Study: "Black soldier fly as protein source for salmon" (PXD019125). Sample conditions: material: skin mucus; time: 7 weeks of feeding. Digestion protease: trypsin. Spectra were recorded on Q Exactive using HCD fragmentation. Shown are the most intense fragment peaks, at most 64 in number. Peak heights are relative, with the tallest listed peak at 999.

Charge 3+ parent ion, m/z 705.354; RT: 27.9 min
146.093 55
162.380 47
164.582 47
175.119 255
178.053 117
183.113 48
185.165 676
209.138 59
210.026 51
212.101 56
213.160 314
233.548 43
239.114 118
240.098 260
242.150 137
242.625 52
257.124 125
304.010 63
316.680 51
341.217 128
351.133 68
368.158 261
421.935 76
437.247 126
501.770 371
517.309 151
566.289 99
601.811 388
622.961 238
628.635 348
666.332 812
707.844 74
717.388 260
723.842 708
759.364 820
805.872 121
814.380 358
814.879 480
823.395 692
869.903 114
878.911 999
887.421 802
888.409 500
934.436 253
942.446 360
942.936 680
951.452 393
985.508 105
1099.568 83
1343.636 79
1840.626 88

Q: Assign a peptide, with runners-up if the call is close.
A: VLQQQADEAEERAETLQR
Probability correct: 99%

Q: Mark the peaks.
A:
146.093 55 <n/a>
162.380 47 <n/a>
164.582 47 <n/a>
175.119 255 <y_1>
178.053 117 <n/a>
183.113 48 <n/a>
185.165 676 <a_2>
209.138 59 <n/a>
210.026 51 <n/a>
212.101 56 <n/a>
213.160 314 <b_2>
233.548 43 <n/a>
239.114 118 <n/a>
240.098 260 <n/a>
242.150 137 <LQ internal>
242.625 52 <n/a>
257.124 125 <QQ internal>
304.010 63 <n/a>
316.680 51 <n/a>
341.217 128 <b_3>
351.133 68 <n/a>
368.158 261 <n/a>
421.935 76 <n/a>
437.247 126 <y_7++>
501.770 371 <y_8++>
517.309 151 <y_4>
566.289 99 <y_9++>
601.811 388 <y_10++>
622.961 238 <n/a>
628.635 348 <n/a>
666.332 812 <y_11++>
707.844 74 <n/a>
717.388 260 <y_6>
723.842 708 <y_12++>
759.364 820 <y_13++>
805.872 121 <n/a>
814.380 358 <y_14-H2O++>
814.879 480 <y_14-NH3++>
823.395 692 <y_14++>
869.903 114 <n/a>
878.911 999 <y_15-NH3++>
887.421 802 <y_15++>
888.409 500 <n/a>
934.436 253 <n/a>
942.446 360 <y_16-H2O++>
942.936 680 <y_16-NH3++>
951.452 393 <y_16++>
985.508 105 <y_8-NH3>
1099.568 83 <n/a>
1343.636 79 <n/a>
1840.626 88 <n/a>

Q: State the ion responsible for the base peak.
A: That's y_15-NH3++ at m/z 878.911, in other words the last 15 residues (QQADEAEERAETLQR), charge 2+ after loss of ammonia.